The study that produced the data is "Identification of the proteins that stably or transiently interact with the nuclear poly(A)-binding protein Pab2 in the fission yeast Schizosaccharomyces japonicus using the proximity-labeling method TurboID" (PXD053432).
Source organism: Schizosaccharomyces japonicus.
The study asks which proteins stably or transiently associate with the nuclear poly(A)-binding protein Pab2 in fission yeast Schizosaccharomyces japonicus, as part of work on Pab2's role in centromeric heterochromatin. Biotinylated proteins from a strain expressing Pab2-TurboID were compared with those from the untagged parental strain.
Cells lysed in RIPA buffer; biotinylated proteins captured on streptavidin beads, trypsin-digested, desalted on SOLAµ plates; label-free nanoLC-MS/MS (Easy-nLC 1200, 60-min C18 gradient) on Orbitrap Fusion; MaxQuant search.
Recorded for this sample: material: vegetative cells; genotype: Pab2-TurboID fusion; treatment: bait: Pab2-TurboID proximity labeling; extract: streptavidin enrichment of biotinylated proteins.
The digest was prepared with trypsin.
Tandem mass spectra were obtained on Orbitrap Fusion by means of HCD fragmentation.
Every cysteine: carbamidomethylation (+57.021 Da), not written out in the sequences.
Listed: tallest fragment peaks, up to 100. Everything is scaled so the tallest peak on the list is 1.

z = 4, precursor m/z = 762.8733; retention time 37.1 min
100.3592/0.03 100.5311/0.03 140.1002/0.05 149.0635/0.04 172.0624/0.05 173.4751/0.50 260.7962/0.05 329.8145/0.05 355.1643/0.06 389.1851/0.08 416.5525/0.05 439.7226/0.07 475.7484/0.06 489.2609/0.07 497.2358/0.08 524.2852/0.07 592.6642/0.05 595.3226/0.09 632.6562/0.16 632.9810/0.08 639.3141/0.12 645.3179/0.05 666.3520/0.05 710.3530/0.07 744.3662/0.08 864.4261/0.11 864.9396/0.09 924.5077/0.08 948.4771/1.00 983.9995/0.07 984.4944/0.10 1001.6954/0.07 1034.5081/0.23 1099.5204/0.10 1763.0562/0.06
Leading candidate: ADPAAAAAAAAETAPAADAESDKSPAEPAAAAVK
Confidence in the match: high
PTMs: none | Monoisotopic mass: 3047.4684 Da | Backbone bonds with an ion: 9 of 33 | From protein: RNA polymerase I upstream activation factor complex subunit Spp27 (spp27, B6K125) | Species: Schizosaccharomyces japonicus | Precursor neutral mass: 3047.464 Da | Stretches of unproven order: A1-A4, A10-E12, P15-A16, A17-S24, P25-K34
Interpreted peaks: 924.5077 -> y10, 864.4261 -> y18^2, 948.4771 -> y20^2 +PA, 632.6562 -> y20^3, 983.9995 -> y21^2 +A, 1034.5081 -> y22^2 +T, 355.1643 -> b4, 497.2358 -> b6 +AA, 639.3141 -> b8 +AA, 710.3530 -> b9 +A, 984.4944 -> y21^2 M+1